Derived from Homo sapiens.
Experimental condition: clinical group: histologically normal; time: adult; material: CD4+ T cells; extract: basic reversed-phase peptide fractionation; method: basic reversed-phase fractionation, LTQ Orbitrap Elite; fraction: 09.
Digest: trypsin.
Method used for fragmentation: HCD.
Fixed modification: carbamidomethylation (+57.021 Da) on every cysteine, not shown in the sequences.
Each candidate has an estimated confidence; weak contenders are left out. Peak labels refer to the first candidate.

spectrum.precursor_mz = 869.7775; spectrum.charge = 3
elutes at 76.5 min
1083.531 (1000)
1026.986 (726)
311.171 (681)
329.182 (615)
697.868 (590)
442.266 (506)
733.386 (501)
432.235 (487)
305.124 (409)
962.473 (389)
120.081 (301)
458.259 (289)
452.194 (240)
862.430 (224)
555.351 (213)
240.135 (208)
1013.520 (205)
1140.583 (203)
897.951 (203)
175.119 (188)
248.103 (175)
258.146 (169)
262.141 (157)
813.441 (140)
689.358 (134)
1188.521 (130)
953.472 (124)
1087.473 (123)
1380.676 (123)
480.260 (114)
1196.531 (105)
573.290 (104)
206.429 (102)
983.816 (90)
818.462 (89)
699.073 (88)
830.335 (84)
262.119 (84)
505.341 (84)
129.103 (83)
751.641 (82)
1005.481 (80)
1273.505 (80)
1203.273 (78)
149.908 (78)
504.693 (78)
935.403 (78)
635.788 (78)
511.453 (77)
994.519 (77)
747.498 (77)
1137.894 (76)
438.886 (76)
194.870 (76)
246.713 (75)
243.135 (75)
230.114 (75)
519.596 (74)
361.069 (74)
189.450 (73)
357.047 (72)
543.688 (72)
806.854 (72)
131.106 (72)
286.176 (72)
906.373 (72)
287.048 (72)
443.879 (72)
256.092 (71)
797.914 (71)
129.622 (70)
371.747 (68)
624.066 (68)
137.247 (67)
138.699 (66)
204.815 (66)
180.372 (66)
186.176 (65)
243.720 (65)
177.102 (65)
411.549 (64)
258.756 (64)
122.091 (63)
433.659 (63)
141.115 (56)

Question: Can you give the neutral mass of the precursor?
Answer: That works out to 2606.311 Da: (m/z − 1.00728) × 3.

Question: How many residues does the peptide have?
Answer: It has 23 residues.

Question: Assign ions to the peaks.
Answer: 129.103 a1 | 175.119 y1 | 240.135 b2-18 | 243.135 internal IE | 258.146 b2 | 286.176 internal TAI | 311.171 b3-18 | 329.182 b3 | 432.235 y3 | 442.266 b4 | 555.351 b5 | 689.358 y12-17^2 | 697.868 y12^2 | 733.386 y13^2 | 797.914 b15^2 | 813.441 b7 | 862.430 y15^2 | 897.951 y16^2 | 953.472 y17-18^2 | 962.473 y17^2 | 1013.520 b9 | 1026.986 y18^2 | 1083.531 y19^2

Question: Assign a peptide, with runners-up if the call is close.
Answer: [Carbamyl]-LTAIIEEAEEAPGARPQLQDAWR
Match probability: 99%

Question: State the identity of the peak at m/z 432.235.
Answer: That's y3 at m/z 432.235, in other words the last 3 residues (AWR), charge 1+.

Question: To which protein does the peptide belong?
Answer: Epiplakin (EPPK1, P58107), residues 2571 to 2593.